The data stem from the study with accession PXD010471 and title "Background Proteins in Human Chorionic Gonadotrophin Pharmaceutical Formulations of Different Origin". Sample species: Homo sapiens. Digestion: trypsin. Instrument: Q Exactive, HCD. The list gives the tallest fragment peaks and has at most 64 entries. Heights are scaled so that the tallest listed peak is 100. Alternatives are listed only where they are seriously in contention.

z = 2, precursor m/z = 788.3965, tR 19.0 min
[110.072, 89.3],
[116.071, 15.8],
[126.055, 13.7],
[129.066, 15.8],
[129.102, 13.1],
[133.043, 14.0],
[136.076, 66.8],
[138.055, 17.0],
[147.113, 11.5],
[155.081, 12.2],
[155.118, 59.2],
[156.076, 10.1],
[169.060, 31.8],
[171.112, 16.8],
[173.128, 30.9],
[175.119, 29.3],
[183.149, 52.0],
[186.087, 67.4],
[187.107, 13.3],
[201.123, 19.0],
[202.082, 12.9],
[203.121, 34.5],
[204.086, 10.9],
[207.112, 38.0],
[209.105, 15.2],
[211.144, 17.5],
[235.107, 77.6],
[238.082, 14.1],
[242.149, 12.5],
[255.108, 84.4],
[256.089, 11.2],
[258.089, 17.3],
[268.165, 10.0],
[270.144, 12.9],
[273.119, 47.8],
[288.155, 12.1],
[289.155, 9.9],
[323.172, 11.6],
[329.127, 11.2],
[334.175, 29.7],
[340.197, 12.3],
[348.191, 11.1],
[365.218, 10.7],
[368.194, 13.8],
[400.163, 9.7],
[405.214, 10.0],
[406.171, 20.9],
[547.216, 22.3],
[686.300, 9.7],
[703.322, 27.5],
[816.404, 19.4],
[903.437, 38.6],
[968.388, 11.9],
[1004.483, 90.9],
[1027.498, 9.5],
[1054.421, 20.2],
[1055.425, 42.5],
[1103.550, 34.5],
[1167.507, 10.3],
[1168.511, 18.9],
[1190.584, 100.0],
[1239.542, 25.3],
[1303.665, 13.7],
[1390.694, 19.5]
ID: GQSISVTSIRPC[+57.0215]AAE (0.99)
Mods: carbamidomethylation on C12 | Chemical formula: C64H110N20O24S | Theoretical neutral mass: 1574.7723 Da | Precursor mass error: +3.9 ppm | Matched intensity: 41% | Backbone bonds with an ion: 9 of 14 | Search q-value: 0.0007 | Taxon: Homo sapiens | Order not fixed by the main ion series: G1-Q2, P11-E15
Ions assigned: 547.216 -> y5 | 703.322 -> y6 +R | 816.404 -> y7 +I | 903.437 -> y8 +S | 1004.483 -> y9 +T | 1103.550 -> y10 +V | 1190.584 -> y11 +S | 1303.665 -> y12 +I | 1390.694 -> y13 +S | 186.087 -> b2 +GQ | 273.119 -> b3 +S | 686.300 -> y6-NH3 | 169.060 -> b2-NH3 | 255.108 -> b3-H2O | 256.089 -> b3-NH3 | 368.194 -> b4-H2O | 270.144 -> int SIS-H2O | 288.155 -> int SIS | 329.127 -> int PC[+57.0215]A | 400.163 -> int PC[+57.0215]AA | 133.043 -> immonium C(cam)